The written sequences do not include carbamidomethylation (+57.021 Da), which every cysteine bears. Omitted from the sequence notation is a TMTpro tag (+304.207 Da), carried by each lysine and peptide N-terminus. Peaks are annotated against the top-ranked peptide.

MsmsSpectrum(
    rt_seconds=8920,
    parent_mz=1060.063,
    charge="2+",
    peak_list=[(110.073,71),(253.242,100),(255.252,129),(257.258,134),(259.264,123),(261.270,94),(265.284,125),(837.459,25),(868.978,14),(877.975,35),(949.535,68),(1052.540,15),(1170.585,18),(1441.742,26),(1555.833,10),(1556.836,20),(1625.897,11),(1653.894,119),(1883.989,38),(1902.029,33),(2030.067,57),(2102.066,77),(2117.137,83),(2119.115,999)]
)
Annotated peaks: prec at 2119.115; b13 at 1653.894; immonium H at 110.073; b6 at 949.535; b16 at 2030.067; b15-H2O at 1883.989; b14^2+ at 877.975; b11 at 1441.742; y11 at 1170.585; a13 at 1625.897
Suggested sequence: IMSVVDPNHSGLVTFQA
Match probability: 90%
Modified residues: only the fixed ones; Formula: C88[13C]7H152N22[15N]2O28S; Monoisotopic mass: 2118.1104 Da; Bonds covered: 5 of 16; Observed mass: 2118.111 Da; Peptide ends: one end was not made by the enzyme; Residues whose order the peaks leave open: I1-D6, P7-G11, L12-V13, F15-Q16

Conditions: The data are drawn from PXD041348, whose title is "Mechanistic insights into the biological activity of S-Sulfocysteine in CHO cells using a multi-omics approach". The analysed material came from Cricetulus griseus. Conditions of this sample: run type: fraction series; strain: CHO-K1 GS; material: cells; extract: tryptic peptides, high pH reversed-phase fraction; fraction: fraction 3. The peptides come from proteins digested with trypsin. These spectra were measured on timsTOF Pro.